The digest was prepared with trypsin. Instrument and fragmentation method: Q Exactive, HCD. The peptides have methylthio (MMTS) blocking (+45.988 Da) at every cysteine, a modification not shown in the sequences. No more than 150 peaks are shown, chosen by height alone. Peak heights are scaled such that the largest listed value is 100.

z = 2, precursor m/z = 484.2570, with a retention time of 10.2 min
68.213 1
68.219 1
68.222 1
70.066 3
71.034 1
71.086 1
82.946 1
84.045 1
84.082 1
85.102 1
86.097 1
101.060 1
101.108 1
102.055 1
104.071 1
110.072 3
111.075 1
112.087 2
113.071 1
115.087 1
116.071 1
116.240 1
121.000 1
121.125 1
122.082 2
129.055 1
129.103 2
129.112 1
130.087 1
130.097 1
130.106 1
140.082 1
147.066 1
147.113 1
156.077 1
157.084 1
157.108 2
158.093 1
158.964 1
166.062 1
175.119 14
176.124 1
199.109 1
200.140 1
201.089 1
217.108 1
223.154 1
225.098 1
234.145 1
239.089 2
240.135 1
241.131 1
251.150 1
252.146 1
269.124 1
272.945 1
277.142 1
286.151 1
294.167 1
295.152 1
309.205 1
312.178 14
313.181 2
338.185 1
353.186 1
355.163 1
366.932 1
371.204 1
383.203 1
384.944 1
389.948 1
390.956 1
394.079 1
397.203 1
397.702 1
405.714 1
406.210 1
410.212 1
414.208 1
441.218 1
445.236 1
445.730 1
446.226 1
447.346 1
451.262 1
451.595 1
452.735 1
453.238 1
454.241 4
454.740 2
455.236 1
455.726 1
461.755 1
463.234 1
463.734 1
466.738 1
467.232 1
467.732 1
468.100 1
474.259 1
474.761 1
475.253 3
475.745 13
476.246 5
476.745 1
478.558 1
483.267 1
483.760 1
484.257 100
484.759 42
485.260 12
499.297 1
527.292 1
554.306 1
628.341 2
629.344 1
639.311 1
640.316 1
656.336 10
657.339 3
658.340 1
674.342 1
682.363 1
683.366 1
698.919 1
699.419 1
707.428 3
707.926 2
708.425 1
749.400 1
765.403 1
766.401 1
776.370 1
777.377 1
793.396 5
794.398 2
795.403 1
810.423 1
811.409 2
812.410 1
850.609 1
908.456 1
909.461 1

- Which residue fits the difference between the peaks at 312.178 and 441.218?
  Measured gap 129.040 versus residue mass 129.043: a match to glutamate (E).

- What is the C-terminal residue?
  That is arginine (R).

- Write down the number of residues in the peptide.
  The peptide is 7 residues long.

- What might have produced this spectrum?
  REQLEHR
ID confidence: almost certain

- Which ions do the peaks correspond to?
  m/z 84.045: imm. E-18
m/z 86.097: imm. L/I
m/z 102.055: imm. E
m/z 110.072: imm. H
m/z 111.075: imm. H isotope
m/z 112.087: imm. R-17
m/z 129.112: a(1)
m/z 157.108: y(1)-18
m/z 158.093: y(1)-17
m/z 175.119: y(1)
m/z 176.124: y(1) isotope
m/z 269.124: b(2)-17
m/z 286.151: b(2)
m/z 294.167: y(2)-18
m/z 295.152: y(2)-17
m/z 312.178: y(2)
m/z 313.181: y(2) isotope
m/z 397.203: b(6)^2
m/z 397.702: b(6)^2 isotope
m/z 406.210: y(6)^2
m/z 414.208: b(3)
m/z 441.218: y(3)
m/z 475.253: precursor-18^2
m/z 475.745: precursor-17^2
m/z 476.246: precursor-17^2 isotope
m/z 476.745: precursor-17^2 2nd isotope
m/z 484.257: precursor^2
m/z 484.759: precursor^2 isotope
m/z 485.260: precursor^2 2nd isotope
m/z 499.297: a(4)
m/z 527.292: b(4)
m/z 554.306: y(4)
m/z 628.341: a(5)
m/z 629.344: a(5) isotope
m/z 639.311: b(5)-17
m/z 640.316: b(5)-17 isotope
m/z 656.336: b(5)
m/z 657.339: b(5) isotope
m/z 658.340: b(5) 2nd isotope
m/z 682.363: y(5)
m/z 683.366: y(5) isotope
m/z 765.403: a(6)
m/z 766.401: a(6) isotope
m/z 776.370: b(6)-17
m/z 777.377: b(6)-17 isotope
m/z 793.396: b(6)
m/z 794.398: b(6) isotope
m/z 795.403: b(6) 2nd isotope
m/z 811.409: y(6)
m/z 812.410: y(6) isotope

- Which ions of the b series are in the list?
  b2, b3, b4, b5 and b6.

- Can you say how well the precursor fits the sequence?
  From the calculated m/z, 484.2570, an error of -0.1 ppm follows.